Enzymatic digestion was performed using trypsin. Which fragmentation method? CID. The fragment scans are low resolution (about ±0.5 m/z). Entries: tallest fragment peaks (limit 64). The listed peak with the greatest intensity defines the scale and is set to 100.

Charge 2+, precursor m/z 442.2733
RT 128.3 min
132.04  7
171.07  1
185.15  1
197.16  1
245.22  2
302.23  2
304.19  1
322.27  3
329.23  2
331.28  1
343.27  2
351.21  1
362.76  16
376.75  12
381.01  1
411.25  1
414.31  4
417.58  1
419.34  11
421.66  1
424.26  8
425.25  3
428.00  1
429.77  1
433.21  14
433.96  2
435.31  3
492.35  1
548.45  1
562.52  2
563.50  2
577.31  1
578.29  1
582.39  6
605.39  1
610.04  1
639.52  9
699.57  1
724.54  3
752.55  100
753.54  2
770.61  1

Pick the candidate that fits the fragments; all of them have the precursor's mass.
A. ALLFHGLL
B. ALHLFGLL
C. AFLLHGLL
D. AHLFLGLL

Answer: B
Per candidate, the matched b and y ions number 9 for A, 12 for B, 7 for C and 9 for D.

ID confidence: 99%
Fragment annotation:
132.04,y1
245.22,y2
322.27,b3
376.75,b7++
433.21,p-H2O++
435.31,b4
562.52,y5
582.39,b5
639.52,b6
724.54,a7
752.55,b7
753.54,b7 M+1